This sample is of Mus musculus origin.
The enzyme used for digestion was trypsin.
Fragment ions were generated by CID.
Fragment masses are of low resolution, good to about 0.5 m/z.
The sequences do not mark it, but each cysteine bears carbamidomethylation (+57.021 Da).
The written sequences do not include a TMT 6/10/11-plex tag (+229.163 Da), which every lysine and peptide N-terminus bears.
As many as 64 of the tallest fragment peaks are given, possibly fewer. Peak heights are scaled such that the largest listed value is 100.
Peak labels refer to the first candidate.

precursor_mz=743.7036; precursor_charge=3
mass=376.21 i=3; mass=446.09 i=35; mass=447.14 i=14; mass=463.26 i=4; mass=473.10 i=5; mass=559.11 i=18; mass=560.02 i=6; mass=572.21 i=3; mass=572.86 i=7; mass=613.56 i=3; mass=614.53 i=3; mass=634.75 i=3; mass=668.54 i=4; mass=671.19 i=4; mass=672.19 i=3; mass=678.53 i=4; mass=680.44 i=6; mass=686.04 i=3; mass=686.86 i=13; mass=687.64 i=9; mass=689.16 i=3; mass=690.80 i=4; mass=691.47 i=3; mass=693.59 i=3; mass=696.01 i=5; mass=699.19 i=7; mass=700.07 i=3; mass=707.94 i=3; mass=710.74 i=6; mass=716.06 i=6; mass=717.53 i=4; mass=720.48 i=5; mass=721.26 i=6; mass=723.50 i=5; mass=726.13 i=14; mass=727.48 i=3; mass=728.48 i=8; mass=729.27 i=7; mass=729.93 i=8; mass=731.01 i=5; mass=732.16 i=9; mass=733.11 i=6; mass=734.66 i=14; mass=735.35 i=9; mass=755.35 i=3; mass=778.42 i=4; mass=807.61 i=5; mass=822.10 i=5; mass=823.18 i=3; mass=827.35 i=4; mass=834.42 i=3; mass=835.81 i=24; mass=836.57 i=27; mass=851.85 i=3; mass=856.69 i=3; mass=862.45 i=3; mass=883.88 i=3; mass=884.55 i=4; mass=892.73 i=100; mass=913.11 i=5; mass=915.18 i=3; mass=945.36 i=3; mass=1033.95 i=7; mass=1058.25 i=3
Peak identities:
* 892.73 = b13^2
* 446.09 = y4
* 835.81 = b12^2
* 559.11 = y5
* 447.14 = y4 iso1
* 560.02 = y5 iso1
* 473.10 = b2
* 915.18 = b6
Top candidate: GWPCGQSLQQLWLPSQD
P(correct): 90%
Also possible: n/a
Modified residues: only the fixed ones | Molecular formula: C97[13C]4H150N25[15N]O29S | Precursor error: +0.1 ppm | Matched intensity: 40% | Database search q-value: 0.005 | Source protein: POU domain, class 6, transcription factor 1 (Pou6f1, H3BKJ6) | Species: Mus musculus | Stretches of unproven order: G1-W2, P3-Q6, S7-W12, P14-D17